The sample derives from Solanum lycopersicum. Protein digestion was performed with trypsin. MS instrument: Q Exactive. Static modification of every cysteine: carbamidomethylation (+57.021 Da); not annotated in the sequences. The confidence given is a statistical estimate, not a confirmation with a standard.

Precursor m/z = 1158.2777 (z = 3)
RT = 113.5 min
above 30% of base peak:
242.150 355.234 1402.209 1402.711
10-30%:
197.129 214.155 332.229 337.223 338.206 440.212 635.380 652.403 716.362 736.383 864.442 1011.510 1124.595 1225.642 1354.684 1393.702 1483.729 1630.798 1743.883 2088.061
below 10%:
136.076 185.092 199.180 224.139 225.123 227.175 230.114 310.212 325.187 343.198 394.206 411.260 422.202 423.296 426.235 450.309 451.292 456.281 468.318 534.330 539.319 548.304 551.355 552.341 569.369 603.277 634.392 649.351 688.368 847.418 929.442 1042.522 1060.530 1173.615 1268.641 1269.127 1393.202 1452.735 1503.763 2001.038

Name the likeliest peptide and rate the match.
#1 QLLLTTPGLGDYISGSILFEETLFQSTTDGKK	near certain

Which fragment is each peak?
1402.711 y26++ iso1 | 355.234 b3 | 1402.209 y26++ | 242.150 b2 | 1011.510 y9 | 214.155 a2 | 332.229 y3 | 736.383 y7 | 1630.798 y14 | 1354.684 y12 | 1743.883 y15 | 1393.702 y26-NH3++ | 440.212 PGLGD internal | 338.206 b3-NH3 | 1225.642 y11 | 1483.729 y13 | 864.442 y8 | 652.403 b6-H2O | 2088.061 y19 | 1124.595 y10 | 337.223 b3-H2O | 468.318 b4 | 227.175 LL internal | 1393.202 y26-H2O++ | 1452.735 y27++ | 603.277 PGLGDY internal | 649.351 y6 | 552.341 b5-NH3 | 136.076 imm Y | 551.355 b5-H2O | 224.139 b2-H2O | 548.304 y5 | 847.418 y8-NH3 | 450.309 b4-H2O | 325.187 PGLG internal | 569.369 b5 | 451.292 b4-NH3 | 199.180 LL-CO internal | 225.123 b2-NH3

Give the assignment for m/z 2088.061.
The signal at m/z 2088.061 is annotated y19: the last 19 residues (SGSILFEETLFQSTTDGKK), charge 1+.

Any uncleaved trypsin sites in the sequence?
No cut occurred after K31, so the count is 1.

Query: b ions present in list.
b2, b3, b4 and b5.

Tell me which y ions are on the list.
y3, y5, y6, y7, y8, y9, y10, y11, y12, y13, y14, y15, y19, y26 and y27.